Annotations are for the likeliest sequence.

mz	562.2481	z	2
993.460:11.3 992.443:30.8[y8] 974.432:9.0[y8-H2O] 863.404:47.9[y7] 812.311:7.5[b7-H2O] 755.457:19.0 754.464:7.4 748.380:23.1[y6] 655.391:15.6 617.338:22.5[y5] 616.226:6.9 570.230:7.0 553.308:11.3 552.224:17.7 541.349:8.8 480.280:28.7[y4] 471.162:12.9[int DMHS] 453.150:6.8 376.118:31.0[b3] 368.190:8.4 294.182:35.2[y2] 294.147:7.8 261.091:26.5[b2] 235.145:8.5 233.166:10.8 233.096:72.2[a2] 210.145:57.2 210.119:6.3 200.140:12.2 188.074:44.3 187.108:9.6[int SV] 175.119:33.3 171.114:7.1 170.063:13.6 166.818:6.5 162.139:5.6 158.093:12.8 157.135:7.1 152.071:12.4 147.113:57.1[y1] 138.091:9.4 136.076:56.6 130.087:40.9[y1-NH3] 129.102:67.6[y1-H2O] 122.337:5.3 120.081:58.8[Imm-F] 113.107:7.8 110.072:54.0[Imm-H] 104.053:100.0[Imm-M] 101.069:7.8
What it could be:
1. MEDMHSVFK - 99%
Elemental formula: C48H74N12O15S2
Calculated mass: 1122.4838 Da
Error: -1.9 ppm
Explained intensity: 62%
Bonds covered: 7 of 8
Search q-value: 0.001
Source protein: Aspartate ammonia-lyase (ansB, P26899)
Position in protein: 167-175
Protein's organism: Bacillus subtilis
Termini: one end was not made by the enzyme
Residues the ladder does not order: S6-V7

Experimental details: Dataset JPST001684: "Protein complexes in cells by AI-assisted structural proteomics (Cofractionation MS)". The sample was prepared from Bacillus subtilis subsp. subtilis str. 168. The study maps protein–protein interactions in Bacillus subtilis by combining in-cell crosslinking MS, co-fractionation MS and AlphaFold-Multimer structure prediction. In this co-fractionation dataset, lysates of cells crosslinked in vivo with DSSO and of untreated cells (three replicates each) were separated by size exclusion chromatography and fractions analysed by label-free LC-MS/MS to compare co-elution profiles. The sample: strain: 168. The sample was digested using trypsin. Instrument = Q Exactive.